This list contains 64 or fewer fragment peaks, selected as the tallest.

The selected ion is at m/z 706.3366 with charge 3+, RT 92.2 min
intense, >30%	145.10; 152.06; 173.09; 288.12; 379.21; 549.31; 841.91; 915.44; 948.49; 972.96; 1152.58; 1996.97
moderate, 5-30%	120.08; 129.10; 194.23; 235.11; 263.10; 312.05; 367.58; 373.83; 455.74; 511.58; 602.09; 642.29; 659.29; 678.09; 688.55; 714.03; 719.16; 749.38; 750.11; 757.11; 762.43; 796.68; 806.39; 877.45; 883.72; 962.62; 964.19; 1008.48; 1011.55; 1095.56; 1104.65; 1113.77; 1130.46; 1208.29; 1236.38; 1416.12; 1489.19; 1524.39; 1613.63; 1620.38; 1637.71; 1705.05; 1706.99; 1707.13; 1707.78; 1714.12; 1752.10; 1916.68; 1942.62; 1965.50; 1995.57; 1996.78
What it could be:
#1 TADFADTDKGFADNVGIGFR, 99%
Modifications: none | Elemental formula: C93H137N25O32 | Calculated monoisotopic mass: 2115.9861 Da | Cleavages seen: 12 of 19 | Species: Chlamydomonas reinhardtii
Fragment matches: imm. F at 120.08 | a2 at 145.10 | b2 at 173.09 | internal-DF-CO at 235.11 | internal-DF at 263.10 | b3 at 288.12 | y3 at 379.21 | y5 at 549.31 | y7 at 762.43 | y15(2+) at 806.39 | y16(2+) at 841.91 | y8 at 877.45 | y17(2+) at 915.44 | y9 at 948.49 | y18(2+) at 972.96 | y19(2+) at 1008.48 | y10 at 1095.56 | y11 at 1152.58

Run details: The sample is from Chlamydomonas reinhardtii. Enzyme used for proteolysis: trypsin. For these measurements the instrument was Orbitrap Fusion.